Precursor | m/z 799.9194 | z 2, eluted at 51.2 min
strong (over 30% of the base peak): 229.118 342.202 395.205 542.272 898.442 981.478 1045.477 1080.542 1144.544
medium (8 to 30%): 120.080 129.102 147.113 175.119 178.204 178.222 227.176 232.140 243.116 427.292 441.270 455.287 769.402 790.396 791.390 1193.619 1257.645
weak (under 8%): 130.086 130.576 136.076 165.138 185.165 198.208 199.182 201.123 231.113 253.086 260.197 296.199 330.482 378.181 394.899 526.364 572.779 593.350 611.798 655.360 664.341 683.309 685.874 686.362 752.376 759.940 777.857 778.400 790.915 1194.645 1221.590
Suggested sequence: LDLLVM[Oxidation]ENLFYGR
Estimated confidence: very high
Molecular formula: C73H115N17O21S; Error: +4.3 ppm; Explained intensity: 75%; Measured neutral mass: 1597.824 Da; Stretches of unproven order: L1-D2
Assignments: y1 (175.12), y2 (232.14), y3 (395.21), y4 (542.27), y5 (655.36), y6 (769.40), y7 (898.44), y8 (1045.48), y9 (1144.54), y9^2+ (572.78), b2 (229.12), b3 (342.20), b4 (455.29), y3-NH3 (378.18), y6-NH3 (752.38), y8-CH4SO (981.48), y9-CH4SO (1080.54), y10-CH4SO (1193.62), a2 (201.12), a4 (427.29), prec-H2O^2+ (790.92), internal-LL-CO (199.18), internal-LL (227.18), internal-DLLV (441.27), imm F (120.08), imm Y (136.08)

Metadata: The sample: run type: standard; material: synthetic tryptic peptide pool. Peptides were fragmented with HCD and the spectra were recorded on Orbitrap Fusion ETD. Sample: chemically synthesised peptides.